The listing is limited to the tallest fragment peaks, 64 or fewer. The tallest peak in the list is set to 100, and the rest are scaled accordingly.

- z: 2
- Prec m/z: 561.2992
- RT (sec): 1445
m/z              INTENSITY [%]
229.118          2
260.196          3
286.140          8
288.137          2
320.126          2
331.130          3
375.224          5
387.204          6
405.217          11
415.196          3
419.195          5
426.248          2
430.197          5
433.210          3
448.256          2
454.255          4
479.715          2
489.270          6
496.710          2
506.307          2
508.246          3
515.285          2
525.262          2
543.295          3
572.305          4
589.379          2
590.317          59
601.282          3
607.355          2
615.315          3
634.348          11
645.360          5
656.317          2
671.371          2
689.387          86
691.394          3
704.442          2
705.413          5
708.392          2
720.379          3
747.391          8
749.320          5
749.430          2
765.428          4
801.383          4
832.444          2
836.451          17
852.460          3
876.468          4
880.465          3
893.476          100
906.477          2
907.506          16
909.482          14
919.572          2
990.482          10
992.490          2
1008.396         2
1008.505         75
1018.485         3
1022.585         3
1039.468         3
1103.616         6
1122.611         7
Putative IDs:
1) LDGFVTNDIK	99%
Mods: none
Formula: C50H80N12O17
Share of listed intensity explained: 71%
Residues whose order the peaks leave open: I9-K10
Assignments: y2 260.196 | y3 375.224 | y4 489.270 | y5 590.317 | y6 689.387 | y7 836.451 | y8 893.476 | y9 1008.505 | b2 229.118 | b3 286.140 | b4 433.210 | y5-H2O 572.305 | y6-H2O 671.371 | y9-H2O 990.482 | b4-H2O 415.196 | b6-H2O 615.315 | a4 405.217 | internal-DGF 320.126 | internal-DGFV 419.195 | internal-VTND 430.197
Apparently also in the isolation window: VIGSGTFSVVR (2+, m/z 561.32): b6 515.285 | y5 607.355 | y7 765.428 | y8 852.460 | y9 909.482

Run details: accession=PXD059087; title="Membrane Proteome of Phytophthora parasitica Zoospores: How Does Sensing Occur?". The sample was sourced from Phytophthora nicotianae. Conditions of this sample: material: zoospore flagella membrane fraction; time: zoospore stage; medium: V8 liquid medium, then 2% water agar for 7 days, zoospores released in water; extract: membrane-enriched (Mem-PER), SDS-PAGE gel band in-gel tryptic digest. Enzymatic digestion was performed using trypsin. Measured on timsTOF Pro.